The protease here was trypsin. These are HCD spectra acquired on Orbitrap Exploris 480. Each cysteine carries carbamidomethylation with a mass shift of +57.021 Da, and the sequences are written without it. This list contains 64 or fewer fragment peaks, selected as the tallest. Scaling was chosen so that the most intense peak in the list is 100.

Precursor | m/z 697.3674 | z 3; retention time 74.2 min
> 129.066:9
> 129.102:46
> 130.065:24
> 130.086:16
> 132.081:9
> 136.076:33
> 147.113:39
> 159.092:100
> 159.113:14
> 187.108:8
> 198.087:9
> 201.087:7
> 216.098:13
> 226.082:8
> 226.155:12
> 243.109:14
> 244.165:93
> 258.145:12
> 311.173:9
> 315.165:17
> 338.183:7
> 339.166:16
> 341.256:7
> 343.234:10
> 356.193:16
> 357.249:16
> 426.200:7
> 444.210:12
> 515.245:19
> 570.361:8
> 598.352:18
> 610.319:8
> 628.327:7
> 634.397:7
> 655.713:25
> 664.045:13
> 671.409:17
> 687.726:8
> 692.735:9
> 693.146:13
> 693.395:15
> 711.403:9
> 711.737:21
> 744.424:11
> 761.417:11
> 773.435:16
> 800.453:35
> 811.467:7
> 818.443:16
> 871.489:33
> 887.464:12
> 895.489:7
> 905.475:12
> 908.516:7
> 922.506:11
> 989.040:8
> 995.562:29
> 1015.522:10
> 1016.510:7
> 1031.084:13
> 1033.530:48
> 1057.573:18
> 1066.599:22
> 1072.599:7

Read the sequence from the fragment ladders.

For the precursor at m/z 697.3674 in charge state 3+, the neutral mass is 2089.080 Da.

y ions read from the C-terminal end; the starting point is water plus a proton (19.018):
y1 147.113: +128.095 = K
y2 244.165: +97.052 = P
y3 357.249: +113.084 = L/I
y5 570.361: +213.112 = a gap consistent with G + R, or N + V
y6 671.409: +101.048 = T
y7 800.453: +129.044 = E
y8 871.489: +71.036 = A
y9 1057.573: +186.084 = W
The gap from the last y ion to the whole peptide (MH+) is 1032.51, which corresponds to residues left unassigned

The b series is read from the N-terminus and starts from a proton (1.007):
b(n) 341.256: +340.249 = residues left unassigned
b(n) 598.352: +257.096 = a gap consistent with C(+57.02) + P, or E + Q
b(n) 761.417: +163.065 = Y
b(n) 818.443: +57.026 = G
b(n) 905.475: +87.032 = S
b(n) 1033.530: +128.055 = Q

Combined: [340.249 Da][257.096 Da]YGSQWAET[213.112 Da]LPK. These steps give only the mass of each gap. L stands for leucine or isoleucine, which have the same mass.

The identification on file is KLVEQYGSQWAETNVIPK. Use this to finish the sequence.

The gap of 340.249 is KLV, calculated 340.247.
The gap of 257.096 is EQ, calculated 257.101.
The gap of 213.112 is NV, calculated 213.111.
Total: 2089.084 Da calculated, 2089.080 Da from the precursor.

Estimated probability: 99%
Fragment matches: 129.10 is y1-H2O | 130.09 is y1-NH3 | 136.08 is Imm-Y | 147.11 is y1 | 159.09 is Imm-W | 198.09 is internal SQ-H2O | 201.09 is internal AE | 216.10 is internal SQ | 226.16 is y2-H2O | 244.17 is y2 | 315.17 is internal TNV | 341.26 is b3 | 357.25 is y3 | 444.21 is internal ETNV | 570.36 is y5 | 598.35 is b5 | 628.33 is y11-NH3^2+ | 671.41 is y6 | 761.42 is b6 | 800.45 is y7 | 818.44 is b7 | 871.49 is y8 | 887.46 is b8-H2O | 905.48 is b8 | 1015.52 is b9-H2O | 1016.51 is b9-NH3 | 1033.53 is b9 | 1057.57 is y9